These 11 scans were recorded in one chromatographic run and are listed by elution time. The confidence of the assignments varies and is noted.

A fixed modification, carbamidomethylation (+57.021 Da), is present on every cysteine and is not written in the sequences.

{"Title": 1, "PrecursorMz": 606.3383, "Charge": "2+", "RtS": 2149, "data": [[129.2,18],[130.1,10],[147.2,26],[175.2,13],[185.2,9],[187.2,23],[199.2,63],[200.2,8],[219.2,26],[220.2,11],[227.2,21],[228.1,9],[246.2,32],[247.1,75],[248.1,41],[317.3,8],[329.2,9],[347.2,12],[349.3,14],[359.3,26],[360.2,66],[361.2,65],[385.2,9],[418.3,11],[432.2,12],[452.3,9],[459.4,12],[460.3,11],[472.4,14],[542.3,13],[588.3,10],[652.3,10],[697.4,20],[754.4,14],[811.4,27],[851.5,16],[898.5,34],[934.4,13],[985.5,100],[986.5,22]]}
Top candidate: LLSSGGPQSPLR
Match confidence: 0.99
Interpreted peaks:
985.5: y10
199.2: a2
898.5: y9
811.4: y8
986.5: y10 isotope
227.2: b2
697.4: y6
349.3: y6++
754.4: y7
472.4: y4
175.2: y1
385.2: y3

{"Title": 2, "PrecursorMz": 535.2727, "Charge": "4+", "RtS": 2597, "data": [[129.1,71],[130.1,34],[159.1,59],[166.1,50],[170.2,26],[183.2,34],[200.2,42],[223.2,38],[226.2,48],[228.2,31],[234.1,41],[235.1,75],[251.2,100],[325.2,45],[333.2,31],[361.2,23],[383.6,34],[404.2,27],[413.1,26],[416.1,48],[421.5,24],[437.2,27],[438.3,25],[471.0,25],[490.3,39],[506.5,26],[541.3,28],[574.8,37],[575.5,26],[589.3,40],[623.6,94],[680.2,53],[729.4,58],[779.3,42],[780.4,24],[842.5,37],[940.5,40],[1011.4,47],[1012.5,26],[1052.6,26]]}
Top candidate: LHWGGEVIPHAAAQEHAWK selected as M+1
Match confidence: 0.99
Interpreted peaks:
251.2: b2
623.6: y11++
129.1: y1-H2O
159.1: imm. W
729.4: y13++
680.2: b6
416.1: y11+++
1011.4: y9
779.3: b7
940.5: y8
490.3: b14+++
223.2: a2
574.8: y10++
383.6: y10+++
333.2: y2
541.3: y4
404.2: y3
437.2: b3
506.5: y9++
471.0: y8++

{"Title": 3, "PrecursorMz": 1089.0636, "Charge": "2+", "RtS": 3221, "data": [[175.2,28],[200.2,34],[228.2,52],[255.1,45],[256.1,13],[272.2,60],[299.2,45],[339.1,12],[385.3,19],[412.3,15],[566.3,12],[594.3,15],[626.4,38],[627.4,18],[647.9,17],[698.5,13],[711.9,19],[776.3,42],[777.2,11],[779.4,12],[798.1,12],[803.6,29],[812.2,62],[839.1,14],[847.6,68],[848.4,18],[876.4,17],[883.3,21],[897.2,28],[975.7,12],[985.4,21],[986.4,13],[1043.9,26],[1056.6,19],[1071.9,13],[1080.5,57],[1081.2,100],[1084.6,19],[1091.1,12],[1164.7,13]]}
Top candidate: none found

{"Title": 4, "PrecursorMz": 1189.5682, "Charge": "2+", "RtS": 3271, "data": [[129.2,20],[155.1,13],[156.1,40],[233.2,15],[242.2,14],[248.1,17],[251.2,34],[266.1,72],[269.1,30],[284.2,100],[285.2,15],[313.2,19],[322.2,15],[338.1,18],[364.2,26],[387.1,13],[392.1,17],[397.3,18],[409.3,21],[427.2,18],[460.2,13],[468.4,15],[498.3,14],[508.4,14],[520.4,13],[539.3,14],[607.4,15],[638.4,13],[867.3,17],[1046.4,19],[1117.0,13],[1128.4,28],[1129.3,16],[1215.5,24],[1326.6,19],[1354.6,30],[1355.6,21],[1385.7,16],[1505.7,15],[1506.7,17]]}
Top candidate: GGPGSAVSPYPTFNPSSDVAALHK, carrying a sodium ion in place of a proton (+21.982 Da) at an undetermined site
Match confidence: 0.40
Interpreted peaks:
284.2: y2
266.1: y2-H2O
251.2: b4-H2O
269.1: b4
409.3: b6-H2O
129.2: y1-H2O
1046.4: y10
427.2: b6
397.3: y3
338.1: b5-H2O
1506.7: y14 isotope
468.4: y4
1505.7: y14
508.4: b7-H2O
539.3: y5
498.3: a7
638.4: y6

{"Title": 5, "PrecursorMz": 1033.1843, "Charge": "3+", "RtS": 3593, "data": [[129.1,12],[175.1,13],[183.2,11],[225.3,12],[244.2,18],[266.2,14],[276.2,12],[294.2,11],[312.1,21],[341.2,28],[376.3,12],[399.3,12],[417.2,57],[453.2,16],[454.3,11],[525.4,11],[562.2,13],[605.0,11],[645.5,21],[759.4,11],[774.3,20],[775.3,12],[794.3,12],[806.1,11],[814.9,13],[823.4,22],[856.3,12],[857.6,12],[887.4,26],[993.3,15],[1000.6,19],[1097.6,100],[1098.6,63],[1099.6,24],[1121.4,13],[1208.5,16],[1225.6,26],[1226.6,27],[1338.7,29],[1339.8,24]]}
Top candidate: SSHSNQTNHKPSPDQIIQPLLELDQNR selected as M+1
Match confidence: 0.99
Interpreted peaks:
1097.6: y9
1098.6: y9 isotope
417.2: y3
1338.7: y11
1226.6: b22++
887.4: y7
1225.6: y10
1339.8: y11 isotope
823.4: b15++
312.1: b3
774.3: y6
1000.6: y8
1208.5: y10-NH3
993.3: b9
175.1: y1
1121.4: b10
399.3: b4 or y3-H2O
856.3: b8
775.3: y6 isotope
759.4: b14++
294.2: b3-H2O

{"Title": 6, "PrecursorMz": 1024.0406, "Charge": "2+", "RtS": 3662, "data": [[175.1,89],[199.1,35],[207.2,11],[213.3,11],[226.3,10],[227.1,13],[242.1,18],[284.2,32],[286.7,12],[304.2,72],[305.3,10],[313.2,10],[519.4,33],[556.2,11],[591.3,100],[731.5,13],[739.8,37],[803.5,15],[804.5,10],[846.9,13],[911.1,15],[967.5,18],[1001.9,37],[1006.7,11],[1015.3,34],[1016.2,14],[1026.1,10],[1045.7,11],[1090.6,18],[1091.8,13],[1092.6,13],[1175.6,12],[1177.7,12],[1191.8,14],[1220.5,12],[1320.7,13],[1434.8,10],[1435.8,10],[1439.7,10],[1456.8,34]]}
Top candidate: IIGAVDQIQLTQAQLEER with a sodium ion in place of a proton (+21.982 Da) (unlocalised)
Match confidence: 0.40
Interpreted peaks:
591.3: b6
175.1: y1
304.2: y2
199.1: a2
1015.3: parent-H2O++
1456.8: y12
284.2: b3
967.5: y17++
911.1: y16++
227.1: b2
846.9: y14++
1439.7: y12-NH3

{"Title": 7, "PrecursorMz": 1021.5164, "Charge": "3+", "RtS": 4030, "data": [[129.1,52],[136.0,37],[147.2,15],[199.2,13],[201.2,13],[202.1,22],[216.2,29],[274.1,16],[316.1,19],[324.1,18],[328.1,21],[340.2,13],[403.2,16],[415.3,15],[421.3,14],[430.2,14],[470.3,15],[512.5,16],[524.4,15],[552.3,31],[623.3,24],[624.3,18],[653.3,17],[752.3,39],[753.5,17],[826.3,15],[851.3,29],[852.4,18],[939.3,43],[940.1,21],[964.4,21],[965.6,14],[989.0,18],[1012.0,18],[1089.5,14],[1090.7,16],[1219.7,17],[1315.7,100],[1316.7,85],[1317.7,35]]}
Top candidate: VEAHDAEVLCLEYSKPETGLTLLASASR selected as M+3
Match confidence: 0.90
Interpreted peaks:
1315.7: y13
1316.7: y13 isotope
752.3: b7
136.0: imm. Y
552.3: b5
851.3: b8
623.3: b6
964.4: b9
316.1: y3-NH3
852.4: b8 isotope
403.2: y4-NH3
1089.5: y11
201.2: a2

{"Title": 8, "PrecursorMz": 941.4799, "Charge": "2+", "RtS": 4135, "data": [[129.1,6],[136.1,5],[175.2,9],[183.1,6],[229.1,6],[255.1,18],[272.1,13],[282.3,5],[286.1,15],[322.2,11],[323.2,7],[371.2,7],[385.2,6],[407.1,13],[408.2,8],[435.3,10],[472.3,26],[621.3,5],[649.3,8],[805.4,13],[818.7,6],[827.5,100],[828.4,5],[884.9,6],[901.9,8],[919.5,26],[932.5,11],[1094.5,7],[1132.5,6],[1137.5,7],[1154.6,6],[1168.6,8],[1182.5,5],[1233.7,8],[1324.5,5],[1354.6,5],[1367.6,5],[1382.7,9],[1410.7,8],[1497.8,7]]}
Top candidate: LDGLVETPTGYIESLPR plus a sodium ion in place of a proton (+21.982 Da), site not determined
Match confidence: 0.90
Interpreted peaks:
827.5: y15++
472.3: y4
255.1: y2-NH3
286.1: b3
272.1: y2
932.5: parent-H2O++
1382.7: a13
175.2: y1
649.3: b6
1233.7: y11
1168.6: b11
1410.7: b13
371.2: a4
1497.8: b14
1132.5: y10
385.2: y3
229.1: b2
884.9: y16++
621.3: a6
1367.6: y12-NH3
136.1: imm. Y

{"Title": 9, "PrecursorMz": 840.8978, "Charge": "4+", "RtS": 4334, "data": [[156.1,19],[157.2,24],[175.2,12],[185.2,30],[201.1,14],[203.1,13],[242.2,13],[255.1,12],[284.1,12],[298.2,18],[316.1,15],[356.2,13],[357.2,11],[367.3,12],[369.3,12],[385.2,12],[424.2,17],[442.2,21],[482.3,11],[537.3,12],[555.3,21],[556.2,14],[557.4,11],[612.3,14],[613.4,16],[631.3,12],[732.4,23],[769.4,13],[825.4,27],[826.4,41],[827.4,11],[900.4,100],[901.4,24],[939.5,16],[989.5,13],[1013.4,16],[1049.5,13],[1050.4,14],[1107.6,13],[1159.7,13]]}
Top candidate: SDLQMAVLSFEKDDDHN(deam)GHIDFITAASNLR
Match confidence: 0.65
Interpreted peaks:
185.2: b2-H2O
157.2: y1-H2O
732.4: y7
298.2: b3-H2O
613.4: y6-H2O
316.1: b3
203.1: b2
1107.6: y10
175.2: y1
385.2: y3-NH3
631.3: y6

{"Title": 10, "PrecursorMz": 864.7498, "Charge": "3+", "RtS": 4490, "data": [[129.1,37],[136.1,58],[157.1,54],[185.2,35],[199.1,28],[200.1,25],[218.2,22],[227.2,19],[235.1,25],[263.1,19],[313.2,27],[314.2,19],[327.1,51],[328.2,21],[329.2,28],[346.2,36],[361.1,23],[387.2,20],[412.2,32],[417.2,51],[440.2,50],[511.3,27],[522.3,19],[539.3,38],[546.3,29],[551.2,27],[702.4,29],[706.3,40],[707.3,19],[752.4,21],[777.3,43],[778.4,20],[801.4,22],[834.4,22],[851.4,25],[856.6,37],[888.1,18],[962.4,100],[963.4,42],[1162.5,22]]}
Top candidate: AIQPDNIVYVMDASIGQACEAQAK
Match confidence: 0.99
Interpreted peaks:
962.4: y9
136.1: imm. Y
157.1: a2
417.2: y4
777.3: y7
963.4: y9 isotope
706.3: y6
129.1: y1-H2O
346.2: y3
185.2: b2
546.3: y5
329.2: y3-NH3
313.2: b3
851.4: b8
218.2: y2
1162.5: y11
834.4: b8-NH3
752.4: b7
778.4: y7 isotope
707.3: y6 isotope
263.1: b5++

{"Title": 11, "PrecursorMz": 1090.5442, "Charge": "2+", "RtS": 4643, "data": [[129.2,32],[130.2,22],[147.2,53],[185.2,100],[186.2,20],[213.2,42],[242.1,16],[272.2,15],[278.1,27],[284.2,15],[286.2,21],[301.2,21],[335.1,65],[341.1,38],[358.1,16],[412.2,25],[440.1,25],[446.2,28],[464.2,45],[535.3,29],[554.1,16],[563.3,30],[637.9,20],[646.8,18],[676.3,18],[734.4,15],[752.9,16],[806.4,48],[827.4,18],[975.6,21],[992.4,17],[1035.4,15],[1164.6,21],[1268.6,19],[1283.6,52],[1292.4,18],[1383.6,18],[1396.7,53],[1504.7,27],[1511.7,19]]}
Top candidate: no reliable match

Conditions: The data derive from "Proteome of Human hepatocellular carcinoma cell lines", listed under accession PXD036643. The material is from Homo sapiens. Sample conditions: run type: fraction series; strain: HCCLM3; material: cultured cells; health: hepatocellular carcinoma; medium: DMEM with 10% fetal bovine serum; extract: whole-cell lysate tryptic peptides, high-pH reversed-phase fractionated; fraction: 5. The digestion used trypsin. Acquired on Q Exactive HF with HCD. Expect fragment mass errors of up to 0.5 m/z.